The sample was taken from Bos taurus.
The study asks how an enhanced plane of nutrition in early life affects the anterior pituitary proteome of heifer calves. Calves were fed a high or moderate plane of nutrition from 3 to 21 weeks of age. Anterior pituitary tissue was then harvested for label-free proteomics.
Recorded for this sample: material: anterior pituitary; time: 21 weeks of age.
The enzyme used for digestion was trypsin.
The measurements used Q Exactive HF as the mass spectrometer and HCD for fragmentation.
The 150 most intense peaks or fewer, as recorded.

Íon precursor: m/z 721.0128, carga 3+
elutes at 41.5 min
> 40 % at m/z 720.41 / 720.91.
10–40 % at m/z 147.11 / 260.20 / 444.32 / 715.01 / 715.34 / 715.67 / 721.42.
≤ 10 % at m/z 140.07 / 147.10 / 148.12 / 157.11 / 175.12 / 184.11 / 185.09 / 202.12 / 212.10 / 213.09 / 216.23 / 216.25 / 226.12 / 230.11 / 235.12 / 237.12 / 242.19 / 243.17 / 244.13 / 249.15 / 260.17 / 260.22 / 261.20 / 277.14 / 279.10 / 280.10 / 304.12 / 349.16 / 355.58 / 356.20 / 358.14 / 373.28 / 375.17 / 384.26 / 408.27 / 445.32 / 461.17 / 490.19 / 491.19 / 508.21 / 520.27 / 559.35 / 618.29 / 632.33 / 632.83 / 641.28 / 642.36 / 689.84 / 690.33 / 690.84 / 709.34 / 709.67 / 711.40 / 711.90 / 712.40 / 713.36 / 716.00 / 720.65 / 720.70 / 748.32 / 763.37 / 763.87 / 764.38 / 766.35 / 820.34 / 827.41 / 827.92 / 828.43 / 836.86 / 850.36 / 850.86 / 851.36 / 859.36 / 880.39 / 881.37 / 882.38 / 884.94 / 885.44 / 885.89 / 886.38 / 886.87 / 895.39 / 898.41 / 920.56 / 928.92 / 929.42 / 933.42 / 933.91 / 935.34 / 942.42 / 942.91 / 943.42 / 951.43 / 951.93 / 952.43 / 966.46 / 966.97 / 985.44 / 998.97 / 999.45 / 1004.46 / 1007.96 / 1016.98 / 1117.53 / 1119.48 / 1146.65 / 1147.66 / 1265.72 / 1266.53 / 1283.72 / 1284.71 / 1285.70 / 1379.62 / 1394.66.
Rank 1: QTYDKFDTNMRSDDALLK (confidence 0.99)
Mods: none
Chemical formula: C92H145N25O33S
Calculated monoisotopic mass: 2160.0157 Da
Mass error: +0.4 ppm
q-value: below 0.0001
Residues whose order the peaks leave open: N9-D13
Annotation:
- y1, 147.11
- y1 M+1, 148.12
- a2, 202.12
- b2-H2O, 212.10
- b2-NH3, 213.09
- b2, 230.11
- y2-H2O, 242.19
- y2-NH3, 243.17
- internal-DK, 244.13
- y2, 260.20
- y2 M+1, 261.20
- internal-YD, 279.10
- y3, 373.28
- b3-H2O, 375.17
- y4, 444.32
- y4 M+1, 445.32
- b4-H2O, 490.19
- b4, 508.21
- y5, 559.35
- b5-H2O, 618.29
- y11^2+, 632.33
- y11^2+ M+1, 632.83
- y12^2+, 689.84
- prec-H2O^3+, 715.01
- prec-H2O^3+ M+1, 715.34
- prec-H2O^3+ M+2, 715.67
- prec-H2O^3+ M+3, 716.00
- y13^2+, 763.37
- y13^2+ M+1, 763.87
- y13^2+ M+2, 764.38
- b6-NH3, 766.35
- y14^2+, 827.41
- b14-H2O^2+, 850.36
- b14-NH3^2+, 850.86
- b14-NH3^2+ M+1, 851.36
- b14^2+, 859.36
- b7-H2O, 880.39
- b7-NH3, 881.37
- b7-NH3 M+1, 882.38
- y15^2+, 884.94
- y15^2+ M+1, 885.44
- b15-NH3^2+, 886.38
- b15-NH3^2+ M+1, 886.87
- b7, 898.41
- b16-H2O^2+, 942.42
- b16-NH3^2+, 942.91
- b16^2+, 951.43
- b16^2+ M+1, 951.93
- b16^2+ M+2, 952.43
- y16^2+, 966.46
- b17-H2O^2+, 998.97
- b8, 999.45
- b17^2+, 1007.96
- y17^2+, 1016.98